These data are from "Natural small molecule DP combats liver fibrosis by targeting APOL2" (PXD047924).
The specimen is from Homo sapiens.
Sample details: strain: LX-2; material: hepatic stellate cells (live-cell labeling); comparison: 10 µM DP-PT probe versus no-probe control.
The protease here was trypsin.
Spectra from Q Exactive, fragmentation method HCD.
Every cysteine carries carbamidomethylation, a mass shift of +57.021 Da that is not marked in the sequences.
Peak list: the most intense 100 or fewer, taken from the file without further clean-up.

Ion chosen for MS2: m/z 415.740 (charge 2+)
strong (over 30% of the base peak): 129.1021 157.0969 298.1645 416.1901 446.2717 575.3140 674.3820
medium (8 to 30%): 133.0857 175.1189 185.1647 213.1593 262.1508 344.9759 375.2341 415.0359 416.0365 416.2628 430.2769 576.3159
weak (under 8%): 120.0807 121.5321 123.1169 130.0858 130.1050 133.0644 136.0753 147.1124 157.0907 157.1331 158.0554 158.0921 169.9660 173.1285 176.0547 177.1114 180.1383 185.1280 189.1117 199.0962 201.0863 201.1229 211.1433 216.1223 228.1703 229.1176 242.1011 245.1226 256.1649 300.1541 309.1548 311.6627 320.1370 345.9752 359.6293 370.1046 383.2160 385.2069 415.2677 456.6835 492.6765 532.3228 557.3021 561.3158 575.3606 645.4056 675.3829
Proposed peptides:
  (+43.01)-LVEAISR [fairly high]
Modified residues: carbamylation on the N-terminus
Elemental formula: C35H63N11O12
Cleavages seen: 6 of 6
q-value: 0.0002
Source protein: Cytoplasmic dynein 1 heavy chain 1 (DYNC1H1, Q14204)
Position in protein: 380-386
Order not fixed by the main ion series: none
What each peak is: y1 = 175.1189, y2 = 262.1508, y3 = 375.2341, y4 = 446.2717, y5 = 575.3140, y6 = 674.3820, b1 = 157.0969, b2 = 256.1649, b3 = 385.2069, y1-NH3 = 158.0921, y2-NH3 = 245.1226, y5-H2O = 557.3021, a1 = 129.1021, a2 = 228.1703, int. AI-CO = 157.1331, int. IS-CO = 173.1285, int. AI = 185.1280, int. EA = 201.0863, int. IS = 201.1229, int. VE = 229.1176, int. VEA = 300.1541, a1 isotope = 130.1050, y5 isotope = 576.3159, y6 isotope = 675.3829